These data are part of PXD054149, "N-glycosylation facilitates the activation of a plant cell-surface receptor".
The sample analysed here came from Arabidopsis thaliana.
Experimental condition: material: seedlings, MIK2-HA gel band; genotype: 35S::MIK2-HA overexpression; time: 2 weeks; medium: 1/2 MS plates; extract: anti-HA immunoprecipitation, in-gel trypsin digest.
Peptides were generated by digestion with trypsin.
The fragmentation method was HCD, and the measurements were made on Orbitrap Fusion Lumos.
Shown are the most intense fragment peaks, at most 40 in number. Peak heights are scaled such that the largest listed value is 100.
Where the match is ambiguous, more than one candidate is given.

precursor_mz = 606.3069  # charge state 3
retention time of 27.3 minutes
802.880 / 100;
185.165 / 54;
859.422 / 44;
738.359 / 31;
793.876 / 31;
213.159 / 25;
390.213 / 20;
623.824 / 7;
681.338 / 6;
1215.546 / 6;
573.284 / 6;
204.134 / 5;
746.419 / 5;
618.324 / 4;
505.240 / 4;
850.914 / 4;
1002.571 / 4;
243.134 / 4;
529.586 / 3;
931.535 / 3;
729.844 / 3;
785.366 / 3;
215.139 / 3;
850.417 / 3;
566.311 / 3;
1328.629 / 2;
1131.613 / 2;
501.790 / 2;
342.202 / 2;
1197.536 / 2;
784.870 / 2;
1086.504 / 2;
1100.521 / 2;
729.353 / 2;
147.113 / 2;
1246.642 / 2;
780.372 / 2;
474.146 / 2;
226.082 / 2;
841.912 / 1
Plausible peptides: {"VLENDDEAK[Carbamidomethyl]KLDWGK": "90%"}
Modifications: carbamidomethylation on K9
Theoretical neutral mass: 1815.9003 Da
Error: -0.8 ppm
Bond coverage: 14 of 14
Precursor neutral mass: 1815.899 Da
Residues whose order the peaks leave open: none
Assignments:
147.113: y1
204.134: y2
390.213: y3
505.240: y4
618.324: y5
746.419: y6
931.535: y7
1002.571: y8
501.790: y8(2+)
1131.613: y9
566.311: y9(2+)
1246.642: y10
623.824: y10(2+)
681.338: y11(2+)
738.359: y12(2+)
802.880: y13(2+)
859.422: y14(2+)
573.284: y14(3+)
213.159: b2
342.202: b3
729.353: y12-18(2+)
729.844: y12-17(2+)
793.876: y13-18(2+)
850.417: y14-18(2+)
850.914: y14-17(2+)
185.165: a2
215.139: int LE-28
243.134: int LE
474.146: int ENDD